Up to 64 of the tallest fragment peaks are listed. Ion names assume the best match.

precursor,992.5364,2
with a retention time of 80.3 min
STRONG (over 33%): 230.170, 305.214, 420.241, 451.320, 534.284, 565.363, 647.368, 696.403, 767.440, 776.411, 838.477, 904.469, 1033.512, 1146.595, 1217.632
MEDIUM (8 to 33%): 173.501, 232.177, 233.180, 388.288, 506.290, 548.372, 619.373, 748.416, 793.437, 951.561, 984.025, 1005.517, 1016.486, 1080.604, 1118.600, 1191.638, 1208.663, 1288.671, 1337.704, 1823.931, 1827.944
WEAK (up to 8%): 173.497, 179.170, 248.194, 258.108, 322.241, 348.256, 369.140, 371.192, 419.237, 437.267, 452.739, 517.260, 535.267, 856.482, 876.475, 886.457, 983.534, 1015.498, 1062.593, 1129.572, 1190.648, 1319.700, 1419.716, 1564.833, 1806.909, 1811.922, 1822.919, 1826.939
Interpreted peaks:
  258.11 EQ internal
  305.21 tag ion
  371.19 LEQ internal
  420.24 b1
  451.32 y1
  506.29 a2
  517.26 b2-NH3
  534.28 b2
  565.36 y2
  619.37 a3
  647.37 b3
  696.40 y3
  748.42 a4
  767.44 y4
  776.41 b4
  838.48 y5
  876.48 a5
  886.46 b5-H2O
  904.47 b5
  951.56 y6
  983.53 parent-H2O++
  984.03 parent-NH3++
  1005.52 a6
  1015.50 b6-H2O
  1016.49 b6-NH3
  1033.51 b6
  1062.59 y7-H2O
  1080.60 y7
  1118.60 a7
  1129.57 b7-NH3
  1146.60 b7
  1190.65 y8-H2O
  1191.64 y8-NH3
  1208.66 y8
  1217.63 b8
  1288.67 b9
  1319.70 y9-H2O
  1337.70 y9
  1419.72 b10
  1564.83 y11
Top candidate: [TMTpro]-DNLEQEIAAMNK[TMTpro]
Estimated confidence: confident, 99%
Close rivals: nothing close
PTMs: a TMTpro tag on the N-terminus and a TMTpro tag on K12 | Molecular formula: C72[13C]14H144N18[15N]4O28S | Calculated mass: 1983.0592 Da | Mass error: -0.5 ppm | Explained intensity: 83% | Bond coverage: 11 of 11 | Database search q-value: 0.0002 | Protein match: Mitofusin-2 (Mfn2, Q8R500) | Species: Rattus norvegicus | Observed mass: 1983.058 Da | Order not shown by the fragments: none

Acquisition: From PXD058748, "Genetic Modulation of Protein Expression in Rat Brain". The sample comes from Rattus norvegicus. Recorded for this sample: material: whole brain. The proteins underwent trypsin digestion. The spectra come from Orbitrap Fusion, and fragmentation was by HCD.